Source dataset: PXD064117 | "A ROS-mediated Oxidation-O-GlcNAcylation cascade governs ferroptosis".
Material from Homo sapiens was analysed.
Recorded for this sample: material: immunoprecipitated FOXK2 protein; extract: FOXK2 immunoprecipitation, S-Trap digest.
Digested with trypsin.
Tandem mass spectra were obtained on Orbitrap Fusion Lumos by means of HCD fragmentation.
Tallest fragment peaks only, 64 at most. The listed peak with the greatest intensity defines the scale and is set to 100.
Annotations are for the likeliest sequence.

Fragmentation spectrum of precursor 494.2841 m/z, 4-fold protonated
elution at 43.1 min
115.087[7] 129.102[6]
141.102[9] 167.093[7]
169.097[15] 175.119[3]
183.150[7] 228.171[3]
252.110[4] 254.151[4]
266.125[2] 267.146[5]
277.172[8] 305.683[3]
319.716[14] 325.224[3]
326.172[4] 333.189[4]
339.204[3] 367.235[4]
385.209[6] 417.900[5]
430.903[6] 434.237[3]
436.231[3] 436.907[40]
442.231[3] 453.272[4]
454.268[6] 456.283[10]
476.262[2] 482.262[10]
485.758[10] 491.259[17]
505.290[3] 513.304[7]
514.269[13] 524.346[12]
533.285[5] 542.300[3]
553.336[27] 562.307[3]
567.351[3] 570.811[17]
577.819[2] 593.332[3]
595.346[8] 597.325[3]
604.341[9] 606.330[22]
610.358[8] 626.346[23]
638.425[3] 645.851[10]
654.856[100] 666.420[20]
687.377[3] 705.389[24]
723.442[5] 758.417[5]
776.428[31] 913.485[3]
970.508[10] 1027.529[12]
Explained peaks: y13++ (654.856), y13+++ (436.907), y8+ (776.428), b5+ (553.336), y7+ (705.389), y12++ (606.330), b6+ (666.420), y5+ (491.259), y11++ (570.811), PA internal (169.097), y10++ (514.269), y10+ (1027.529), y13-H2O++ (645.851), y9++ (485.758), y9+ (970.508), b4+ (456.283), y6+ (604.341), PA-CO internal (141.102), b5++ (277.172), KVEP internal (454.268), y8-H2O+ (758.417), PAIGH[Carbamidomethyl] internal (533.285), GH[Carbamidomethyl] internal (252.110), VEP internal (326.172), y3+ (333.189), AIGH[Carbamidomethyl] internal (436.231), y1+ (175.119), b2+ (228.171), y4+ (434.237), a6+ (638.425), y12-H2O++ (597.325), y7-H2O+ (687.377), PAIG internal (339.204), H[Carbamidomethyl]A internal (266.125)
ID: VKVEPIPAIGH[Carbamidomethyl]ATLGTASR, 85%
Modifications: carbamidomethylation on H11
Explained intensity: 72%
Bonds covered: 15 of 18
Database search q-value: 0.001
From protein: Forkhead box protein K2 (FOXK2, Q01167)
Residues the ladder does not order: V1-K2, V3-E4, A17-S18